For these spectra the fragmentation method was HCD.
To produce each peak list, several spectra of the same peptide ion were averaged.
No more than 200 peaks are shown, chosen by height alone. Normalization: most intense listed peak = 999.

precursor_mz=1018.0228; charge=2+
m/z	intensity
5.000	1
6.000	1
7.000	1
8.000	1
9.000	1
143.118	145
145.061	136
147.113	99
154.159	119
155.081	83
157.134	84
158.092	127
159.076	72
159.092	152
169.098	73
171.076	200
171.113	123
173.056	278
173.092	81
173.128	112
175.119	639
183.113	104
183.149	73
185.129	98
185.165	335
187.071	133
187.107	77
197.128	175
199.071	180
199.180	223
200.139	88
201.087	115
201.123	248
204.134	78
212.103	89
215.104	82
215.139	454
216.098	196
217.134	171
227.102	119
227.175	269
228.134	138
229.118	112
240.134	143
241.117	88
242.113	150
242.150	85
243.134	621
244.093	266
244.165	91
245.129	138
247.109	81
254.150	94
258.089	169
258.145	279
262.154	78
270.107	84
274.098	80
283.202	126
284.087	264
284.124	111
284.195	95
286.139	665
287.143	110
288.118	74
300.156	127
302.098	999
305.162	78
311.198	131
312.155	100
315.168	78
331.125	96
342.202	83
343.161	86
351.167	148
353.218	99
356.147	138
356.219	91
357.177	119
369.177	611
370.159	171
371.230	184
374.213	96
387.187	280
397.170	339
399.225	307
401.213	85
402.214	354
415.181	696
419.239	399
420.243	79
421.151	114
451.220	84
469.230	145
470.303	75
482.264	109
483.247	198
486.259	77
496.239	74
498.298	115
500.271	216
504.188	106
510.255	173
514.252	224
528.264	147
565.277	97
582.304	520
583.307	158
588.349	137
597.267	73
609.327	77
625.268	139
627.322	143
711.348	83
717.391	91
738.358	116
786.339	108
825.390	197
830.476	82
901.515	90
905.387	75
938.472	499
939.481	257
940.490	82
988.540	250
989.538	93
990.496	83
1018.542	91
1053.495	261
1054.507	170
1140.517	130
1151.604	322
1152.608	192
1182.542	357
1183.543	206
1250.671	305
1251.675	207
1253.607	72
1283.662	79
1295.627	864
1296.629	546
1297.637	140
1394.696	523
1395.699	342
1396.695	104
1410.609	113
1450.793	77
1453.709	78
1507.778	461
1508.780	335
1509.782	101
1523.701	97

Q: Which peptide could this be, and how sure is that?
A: IEN[+0.9840]GILVLEDINEYPFR
Probability correct: 99%

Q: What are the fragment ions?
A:
y1-NH3	158.092
y1	175.119
a2	215.139
b2	243.134
internal EN[+0.9840]G-H2O	284.087
internal GIL	284.195
internal N[+0.9840]GI	286.139
internal N[+0.9840]GI isotope	287.143
internal EN[+0.9840]G	302.098
y2-NH3	305.162
internal VLE	342.202
internal DIN	343.161
internal INE	357.177
a4	387.187
b4-H2O	397.170
internal N[+0.9840]GIL	399.225
y3-NH3	402.214
b4	415.181
y3	419.239
y3 isotope	420.243
a5	500.271
b5-H2O	510.255
b5	528.264
y4-NH3	565.277
y4	582.304
y4 isotope	583.307
y5	711.348
y6	825.390
y7	938.472
y7 isotope	939.481
y7 2nd isotope	940.490
y8	1053.495
y8 isotope	1054.507
y9	1182.542
y9 isotope	1183.543
y10	1295.627
y10 isotope	1296.629
y10 2nd isotope	1297.637
y11	1394.696
y11 isotope	1395.699
y11 2nd isotope	1396.695
y12	1507.778
y12 isotope	1508.780
y12 2nd isotope	1509.782

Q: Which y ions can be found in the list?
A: y1, y3, y4, y5, y6, y7, y8, y9, y10, y11 and y12.

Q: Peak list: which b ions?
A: b2, b4 and b5.

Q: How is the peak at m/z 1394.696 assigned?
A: m/z 1394.696 is assigned as y11, that is, the last 11 residues (VLEDINEYPFR), charge 1+.